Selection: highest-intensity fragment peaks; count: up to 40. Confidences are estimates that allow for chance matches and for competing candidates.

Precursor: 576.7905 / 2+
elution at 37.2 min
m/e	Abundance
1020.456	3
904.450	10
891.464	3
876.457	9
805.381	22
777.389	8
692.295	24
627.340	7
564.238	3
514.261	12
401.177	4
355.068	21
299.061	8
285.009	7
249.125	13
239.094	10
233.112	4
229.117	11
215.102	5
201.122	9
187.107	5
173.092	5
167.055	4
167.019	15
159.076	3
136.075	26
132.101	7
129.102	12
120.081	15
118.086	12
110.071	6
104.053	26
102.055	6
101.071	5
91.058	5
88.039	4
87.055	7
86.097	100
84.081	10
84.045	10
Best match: REDYQLVMV
Confidence: 0.99
PTMs: none
Elemental formula: C50H81N13O16S
Calculated mass: 1151.5645 Da
Backbone bonds with an ion: 6 of 8
Protein's organism: Homo sapiens
Neutral mass: 1151.566 Da
Fragment ions:
- 84.045: imm E-H2O
- 86.097: imm L/I
- 88.039: imm D
- 101.071: imm Q
- 102.055: imm E
- 104.053: imm M
- 118.086: y_1
- 136.075: imm Y
- 249.125: y_2
- 401.177: b_3
- 564.238: b_4
- 692.295: b_5
- 777.389: a_6
- 805.381: b_6
- 876.457: a_7
- 904.450: b_7

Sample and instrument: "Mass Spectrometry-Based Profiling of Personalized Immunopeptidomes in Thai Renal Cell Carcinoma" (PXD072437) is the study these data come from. The sample was taken from Homo sapiens. Recorded for this sample: material: kidney tumour tissue; clinical group: renal cell carcinoma; extract: HLA class I immunopeptides (W6/32 immunoprecipitation); fraction: 4. Proteolytic digestion was not part of the sample preparation. The measurements were made on Q Exactive HF.